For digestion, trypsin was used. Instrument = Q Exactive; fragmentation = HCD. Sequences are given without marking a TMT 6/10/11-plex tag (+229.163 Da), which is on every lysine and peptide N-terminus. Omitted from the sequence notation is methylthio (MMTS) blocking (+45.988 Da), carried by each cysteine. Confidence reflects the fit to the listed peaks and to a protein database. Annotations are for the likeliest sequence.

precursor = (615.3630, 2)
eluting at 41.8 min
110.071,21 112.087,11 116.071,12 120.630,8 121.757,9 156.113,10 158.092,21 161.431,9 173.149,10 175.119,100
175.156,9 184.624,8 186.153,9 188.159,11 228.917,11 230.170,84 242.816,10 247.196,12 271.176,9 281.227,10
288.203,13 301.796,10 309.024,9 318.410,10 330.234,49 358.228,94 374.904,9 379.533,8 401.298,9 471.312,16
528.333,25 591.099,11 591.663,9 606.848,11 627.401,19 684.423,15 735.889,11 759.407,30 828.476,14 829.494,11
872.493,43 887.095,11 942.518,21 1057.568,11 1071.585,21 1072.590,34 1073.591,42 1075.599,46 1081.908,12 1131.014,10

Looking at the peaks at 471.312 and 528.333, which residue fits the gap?
A difference of 57.021 is observed; it matches glycine (G), residue mass 57.021.

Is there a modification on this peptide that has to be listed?
No, there is none to report.

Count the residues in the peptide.
10 residues in total.

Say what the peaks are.
175.119: y1 +R
288.203: y2 +L
759.407: y8
872.493: y9 +L
358.228: b1 +Q
471.312: b2 +L
528.333: b3 +G
627.401: b4 +V
684.423: b5 +G
828.476: b7 +SG
942.518: b8 +N
158.092: y1-NH3
271.176: y2-NH3
330.234: a1
606.848: p-NH3 2+
112.087: imm(R-NH3)
230.170: intact tag

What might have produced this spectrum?
QLGVGSGNLR (prob. 99%)

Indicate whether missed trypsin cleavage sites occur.
There are none.

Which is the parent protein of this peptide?
PrdX deacylase domain-containing protein 1 (LOC100358851, G1T1R0), residues 79 to 88.

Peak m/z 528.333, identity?
Assignment for m/z 528.333: b3, i.e. the first 3 residues (QLG), charge 1+.